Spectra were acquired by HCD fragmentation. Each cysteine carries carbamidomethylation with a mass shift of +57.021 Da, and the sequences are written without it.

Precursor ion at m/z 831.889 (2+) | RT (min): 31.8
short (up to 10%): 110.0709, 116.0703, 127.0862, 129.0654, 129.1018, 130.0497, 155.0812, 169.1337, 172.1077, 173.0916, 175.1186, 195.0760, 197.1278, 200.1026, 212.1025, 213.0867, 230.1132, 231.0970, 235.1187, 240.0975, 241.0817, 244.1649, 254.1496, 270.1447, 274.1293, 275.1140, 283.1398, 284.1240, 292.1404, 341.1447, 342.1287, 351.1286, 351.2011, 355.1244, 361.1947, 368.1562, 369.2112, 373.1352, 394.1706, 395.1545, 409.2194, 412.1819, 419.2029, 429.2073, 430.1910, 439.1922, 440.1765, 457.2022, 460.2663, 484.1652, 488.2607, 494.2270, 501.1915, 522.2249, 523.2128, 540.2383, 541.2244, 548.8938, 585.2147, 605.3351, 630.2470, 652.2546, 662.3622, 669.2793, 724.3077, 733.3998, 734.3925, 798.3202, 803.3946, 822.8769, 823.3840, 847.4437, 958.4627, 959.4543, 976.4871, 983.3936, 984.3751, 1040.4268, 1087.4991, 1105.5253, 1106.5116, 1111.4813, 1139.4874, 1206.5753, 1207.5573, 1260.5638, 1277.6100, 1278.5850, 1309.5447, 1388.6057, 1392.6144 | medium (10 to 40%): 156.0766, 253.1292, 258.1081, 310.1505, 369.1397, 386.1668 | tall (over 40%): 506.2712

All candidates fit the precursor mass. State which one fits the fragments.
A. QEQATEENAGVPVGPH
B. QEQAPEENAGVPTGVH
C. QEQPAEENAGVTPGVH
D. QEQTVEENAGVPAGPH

A
Matched fragment ions of the b and y series: 16 for A, 6 for B, 5 for C and 6 for D.

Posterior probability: 99%
Peaks accounted for:
  110.0709 imm. H
  127.0862 internal-GP-CO
  129.0654 internal-AG
  155.0812 internal-GP
  156.0766 y1
  169.1337 internal-VP-CO
  172.1077 internal-QA-CO
  173.0916 internal-AT
  197.1278 internal-VP
  200.1026 internal-QA
  213.0867 internal-TE-H2O
  230.1132 a2
  231.0970 internal-TE
  235.1187 y2-H2O
  240.0975 b2-H2O
  241.0817 b2-NH3
  253.1292 y2
  254.1496 internal-GVP
  258.1081 b2
  292.1404 y3-H2O
  310.1505 y3
  351.2011 internal-PVGP
  355.1244 internal-EEN-H2O
  368.1562 b3-H2O
  369.1397 b3-NH3
  373.1352 internal-EEN
  386.1668 b3
  409.2194 y4
  429.2073 a4
  430.1910 internal-EQAT
  439.1922 b4-H2O
  440.1765 b4-NH3
  457.2022 b4
  506.2712 y5
  540.2383 b5-H2O
  541.2244 b5-NH3
  605.3351 y6
  662.3622 y7
  669.2793 b6-H2O
  733.3998 y8
  798.3202 b7-H2O
  822.8769 precursor-H2O++
  823.3840 precursor-H2O++ 13C
  847.4437 y9
  959.4543 y10-NH3
  976.4871 y10
  1040.4268 b10-H2O
  1105.5253 y11
  1139.4874 b11-H2O
  1206.5753 y12
  1277.6100 y13